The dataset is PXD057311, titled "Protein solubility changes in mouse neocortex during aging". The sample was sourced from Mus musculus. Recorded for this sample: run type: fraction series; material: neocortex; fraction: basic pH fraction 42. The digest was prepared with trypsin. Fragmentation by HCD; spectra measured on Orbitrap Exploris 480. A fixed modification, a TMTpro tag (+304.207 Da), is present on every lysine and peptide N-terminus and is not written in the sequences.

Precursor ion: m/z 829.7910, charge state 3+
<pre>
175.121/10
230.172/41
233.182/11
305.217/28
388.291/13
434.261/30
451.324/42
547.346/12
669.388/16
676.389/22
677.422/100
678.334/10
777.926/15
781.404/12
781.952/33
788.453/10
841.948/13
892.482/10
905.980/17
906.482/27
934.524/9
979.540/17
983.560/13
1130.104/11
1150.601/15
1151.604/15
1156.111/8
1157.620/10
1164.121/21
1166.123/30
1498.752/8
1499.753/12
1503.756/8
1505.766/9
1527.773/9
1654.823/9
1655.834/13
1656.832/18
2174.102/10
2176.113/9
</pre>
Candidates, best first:
1) ELEGKGDSEEQPEK (firm, 99%)
Chemical formula: C88[13C]21H178N20[15N]6O38
Explained intensity: 49%
Bond coverage: 8 of 13
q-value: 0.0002
Source protein: AT-rich interactive domain-containing protein 1B (Arid1b, E9Q4N7)
Species: Mus musculus
Peaks accounted for: 677.422 -> y3, 451.324 -> y1, 434.261 -> b1, 305.217 -> cleaved tag, 906.482 -> b11^2 13C, 676.389 -> b3, 905.980 -> b11^2, 669.388 -> b7^2, 1151.604 -> y7 13C, 1150.601 -> y7, 841.948 -> b10^2, 547.346 -> b2, 788.453 -> y4-NH3, 934.524 -> y5